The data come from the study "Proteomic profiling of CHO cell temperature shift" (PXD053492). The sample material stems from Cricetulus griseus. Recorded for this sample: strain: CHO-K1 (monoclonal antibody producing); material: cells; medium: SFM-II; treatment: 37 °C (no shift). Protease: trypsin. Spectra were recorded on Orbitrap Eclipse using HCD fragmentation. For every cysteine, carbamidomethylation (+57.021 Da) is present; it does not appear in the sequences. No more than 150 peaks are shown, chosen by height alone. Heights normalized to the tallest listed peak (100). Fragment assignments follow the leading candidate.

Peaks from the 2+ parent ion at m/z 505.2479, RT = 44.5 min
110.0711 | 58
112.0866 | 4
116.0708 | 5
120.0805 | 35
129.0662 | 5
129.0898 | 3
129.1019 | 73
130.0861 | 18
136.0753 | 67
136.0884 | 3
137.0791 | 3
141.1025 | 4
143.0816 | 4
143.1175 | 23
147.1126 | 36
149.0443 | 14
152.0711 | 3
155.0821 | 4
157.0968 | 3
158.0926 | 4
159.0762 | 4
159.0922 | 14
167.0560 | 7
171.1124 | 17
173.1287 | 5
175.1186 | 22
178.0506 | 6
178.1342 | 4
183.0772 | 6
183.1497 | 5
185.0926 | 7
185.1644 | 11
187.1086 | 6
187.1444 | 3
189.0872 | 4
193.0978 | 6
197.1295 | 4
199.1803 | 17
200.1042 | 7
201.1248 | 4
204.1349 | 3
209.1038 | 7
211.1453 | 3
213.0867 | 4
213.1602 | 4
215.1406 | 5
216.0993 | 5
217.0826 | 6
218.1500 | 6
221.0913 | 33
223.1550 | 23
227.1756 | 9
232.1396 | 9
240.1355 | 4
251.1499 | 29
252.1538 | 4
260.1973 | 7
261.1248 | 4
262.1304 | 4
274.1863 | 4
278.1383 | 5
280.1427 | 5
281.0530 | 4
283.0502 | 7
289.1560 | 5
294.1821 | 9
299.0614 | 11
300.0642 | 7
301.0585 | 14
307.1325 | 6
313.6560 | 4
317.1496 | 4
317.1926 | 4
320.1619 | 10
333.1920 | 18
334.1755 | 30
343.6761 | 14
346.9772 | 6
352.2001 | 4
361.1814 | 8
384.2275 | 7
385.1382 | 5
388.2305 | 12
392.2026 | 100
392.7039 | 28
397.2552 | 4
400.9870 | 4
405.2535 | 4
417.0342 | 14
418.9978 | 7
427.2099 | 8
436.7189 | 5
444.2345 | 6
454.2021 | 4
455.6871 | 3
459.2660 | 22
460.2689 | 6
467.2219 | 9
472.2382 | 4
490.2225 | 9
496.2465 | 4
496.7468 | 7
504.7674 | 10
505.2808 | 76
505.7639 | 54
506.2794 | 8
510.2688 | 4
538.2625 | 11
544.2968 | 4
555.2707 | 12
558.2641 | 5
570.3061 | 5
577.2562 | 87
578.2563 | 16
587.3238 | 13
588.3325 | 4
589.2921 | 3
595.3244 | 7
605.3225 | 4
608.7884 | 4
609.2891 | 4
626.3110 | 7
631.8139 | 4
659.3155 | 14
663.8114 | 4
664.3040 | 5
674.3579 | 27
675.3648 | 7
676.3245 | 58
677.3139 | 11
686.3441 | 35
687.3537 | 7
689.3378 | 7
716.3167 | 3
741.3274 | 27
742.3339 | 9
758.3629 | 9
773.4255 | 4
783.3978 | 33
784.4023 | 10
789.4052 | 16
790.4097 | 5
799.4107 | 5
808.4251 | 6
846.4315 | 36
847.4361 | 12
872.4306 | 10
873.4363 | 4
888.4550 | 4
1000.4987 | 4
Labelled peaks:
175.12,y1 +R
232.14,y2 +G
361.18,y3 +E
490.22,y4 +E
577.26,y5 +S
676.32,y6 +V
789.41,y7 +L
846.43,y8 +G
221.09,b2 +YG
334.18,b3 +L
158.09,y1-NH3
193.10,a2
496.25,precursor-H2O(2+)
112.09,Imm-R-NH3
136.08,Imm-Y
137.08,Imm-Y 13C
578.26,y5 13C
790.41,y7 13C
847.44,y8 13C
Sequence: YGLVSEEGR (confidence 0.99)
Mods: none | Calculated monoisotopic mass: 1008.4876 Da | Precursor mass error: -6.3 ppm | Bond coverage: 8 of 8 | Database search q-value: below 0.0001
Another precursor seems to contribute: HAAFQADVSQAAAAR, 3+, precursor 505.25. Ions: b2 209.10, y3 317.19, y4 388.23, b4 427.21, y5 459.27, y6 587.32, y7 674.36, b7 741.33, y8 773.43, y9 888.46